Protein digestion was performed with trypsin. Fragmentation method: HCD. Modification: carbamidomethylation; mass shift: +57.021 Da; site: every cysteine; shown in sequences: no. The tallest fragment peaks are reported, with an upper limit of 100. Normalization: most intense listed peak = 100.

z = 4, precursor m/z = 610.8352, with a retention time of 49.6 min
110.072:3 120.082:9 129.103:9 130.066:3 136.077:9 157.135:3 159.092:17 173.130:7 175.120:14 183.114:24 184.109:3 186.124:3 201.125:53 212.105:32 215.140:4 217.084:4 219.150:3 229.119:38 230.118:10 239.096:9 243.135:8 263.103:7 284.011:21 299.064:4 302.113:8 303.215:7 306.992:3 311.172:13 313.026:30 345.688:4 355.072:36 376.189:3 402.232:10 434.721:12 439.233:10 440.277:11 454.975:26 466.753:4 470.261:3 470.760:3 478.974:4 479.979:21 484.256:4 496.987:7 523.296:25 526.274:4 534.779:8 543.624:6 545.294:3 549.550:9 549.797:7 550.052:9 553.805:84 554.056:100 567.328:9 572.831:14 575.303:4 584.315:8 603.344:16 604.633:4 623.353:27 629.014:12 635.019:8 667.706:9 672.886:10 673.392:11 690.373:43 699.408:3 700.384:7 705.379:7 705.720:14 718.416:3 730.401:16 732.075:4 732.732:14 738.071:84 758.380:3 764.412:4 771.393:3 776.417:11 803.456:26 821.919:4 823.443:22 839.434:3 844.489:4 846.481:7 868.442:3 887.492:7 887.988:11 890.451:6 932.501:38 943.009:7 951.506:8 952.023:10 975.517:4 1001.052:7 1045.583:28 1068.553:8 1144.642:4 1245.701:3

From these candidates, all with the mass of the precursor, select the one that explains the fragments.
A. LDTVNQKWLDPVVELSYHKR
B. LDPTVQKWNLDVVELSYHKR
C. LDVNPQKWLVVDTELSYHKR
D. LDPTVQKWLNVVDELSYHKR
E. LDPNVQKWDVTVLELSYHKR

LDPNVQKWDVTVLELSYHKR, listed as E.

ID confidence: 99%
Fragment matches: 175.120 -> y1, 303.215 -> y2, 440.277 -> y3, 603.344 -> y4, 690.373 -> y5, 345.688 -> y5 2+, 803.456 -> y6, 402.232 -> y6 2+, 932.501 -> y7, 466.753 -> y7 2+, 1045.583 -> y8, 523.296 -> y8 2+, 1144.642 -> y9, 572.831 -> y9 2+, 1245.701 -> y10, 623.353 -> y10 2+, 672.886 -> y11 2+, 730.401 -> y12 2+, 823.443 -> y13 2+, 887.492 -> y14 2+, 1001.052 -> y16 2+, 667.706 -> y16 3+, 705.720 -> y17 3+, 738.071 -> y18 3+, 553.805 -> y18 4+, 776.417 -> y19 3+, 229.119 -> b2, 943.009 -> y15-NH3 2+, 201.125 -> a2, 184.109 -> int PN-CO, 212.105 -> int PN, 215.140 -> int LE-CO, 243.135 -> int LE, 302.113 -> int WD, 311.172 -> int PNV, 439.233 -> int PNVQ, 567.328 -> int PNVQK, 110.072 -> imm(H), 136.077 -> imm(Y), 159.092 -> imm(W), 554.056 -> y18 4+ iso1, 673.392 -> y11 2+ iso1, 887.988 -> y14 2+ iso1